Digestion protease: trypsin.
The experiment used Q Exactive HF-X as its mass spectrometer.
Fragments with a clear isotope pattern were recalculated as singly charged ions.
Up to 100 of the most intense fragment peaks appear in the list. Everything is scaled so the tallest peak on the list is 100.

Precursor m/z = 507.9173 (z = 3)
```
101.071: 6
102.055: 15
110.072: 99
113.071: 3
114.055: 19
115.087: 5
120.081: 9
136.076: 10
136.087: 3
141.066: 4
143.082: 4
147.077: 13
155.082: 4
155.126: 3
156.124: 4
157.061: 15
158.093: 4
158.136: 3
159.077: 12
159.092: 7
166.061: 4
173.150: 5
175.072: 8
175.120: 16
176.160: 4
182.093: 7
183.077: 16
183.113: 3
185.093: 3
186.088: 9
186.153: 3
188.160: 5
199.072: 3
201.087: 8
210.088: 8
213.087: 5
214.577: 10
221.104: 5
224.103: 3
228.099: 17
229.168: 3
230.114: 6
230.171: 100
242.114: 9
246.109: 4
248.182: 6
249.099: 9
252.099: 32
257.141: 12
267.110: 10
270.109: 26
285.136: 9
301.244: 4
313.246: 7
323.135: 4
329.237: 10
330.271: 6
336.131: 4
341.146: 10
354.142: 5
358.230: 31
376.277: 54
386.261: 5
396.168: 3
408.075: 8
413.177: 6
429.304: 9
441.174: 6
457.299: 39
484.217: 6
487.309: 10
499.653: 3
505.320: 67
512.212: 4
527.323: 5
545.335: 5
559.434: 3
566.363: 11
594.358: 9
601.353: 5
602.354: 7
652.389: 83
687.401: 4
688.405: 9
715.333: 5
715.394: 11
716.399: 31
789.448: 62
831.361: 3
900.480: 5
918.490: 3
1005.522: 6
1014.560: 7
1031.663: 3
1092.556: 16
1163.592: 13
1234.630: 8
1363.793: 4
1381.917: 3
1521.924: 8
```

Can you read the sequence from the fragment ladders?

Since the precursor at m/z 507.9173 has charge 3+, its neutral mass is 1520.730 Da.

Beginning at water plus a proton (19.018), read the y ions from the C-terminus:
y1 376.277: +357.259 = K(+229.16)
y2 505.320: +129.043 = E
y3 652.389: +147.069 = F
y4 789.448: +137.059 = H
y5 918.490: +129.042 = E
y6 1005.522: +87.032 = S
y7 1092.556: +87.034 = S
y8 1163.592: +71.036 = A
y9 1234.630: +71.038 = A
MH+ minus the last y ion: 287.11 = possibly T + W

The b ions, taken from the N-terminus, build up from a proton (1.007):
b1 114.055: +113.048 = A with the terminal +42.01
b2 201.087: +87.032 = S

b 201.087 plus y 1234.630 differs from the neutral mass plus two protons by 87.03 = S

Answer: the peptide is [+42.0106]-ASSAASSEHFEK[+229.1629], with calculated mass 1520.731 Da.

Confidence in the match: 99%
Annotation:
| m/z | ion |
|---|---|
| 102.055 | imm. E |
| 110.072 | imm. H |
| 114.055 | b1 |
| 115.087 | int. AA-CO |
| 120.081 | imm. F |
| 141.066 | int. SA-H2O |
| 143.082 | int. AA |
| 147.077 | int. SS-CO |
| 157.061 | int. SS-H2O |
| 159.077 | int. SA |
| 175.072 | int. SS |
| 183.077 | b2-H2O |
| 201.087 | b2 |
| 228.099 | int. SSA-H2O |
| 230.114 | int. SAA |
| 230.171 | tag ion |
| 246.109 | int. SSA |
| 249.099 | int. EH-H2O |
| 257.141 | int. HF-CO |
| 267.110 | int. EH |
| 270.109 | b3-H2O |
| 285.136 | int. HF |
| 336.131 | int. SEH-H2O |
| 341.146 | b4-H2O |
| 354.142 | int. SEH |
| 376.277 | y1 |
| 441.174 | int. SSEH |
| 487.309 | y2-H2O |
| 505.320 | y2 |
| 652.389 | y3 |
| 789.448 | y4 |
| 900.480 | y5-H2O |
| 918.490 | y5 |
| 1005.522 | y6 |
| 1092.556 | y7 |
| 1163.592 | y8 |
| 1234.630 | y9 |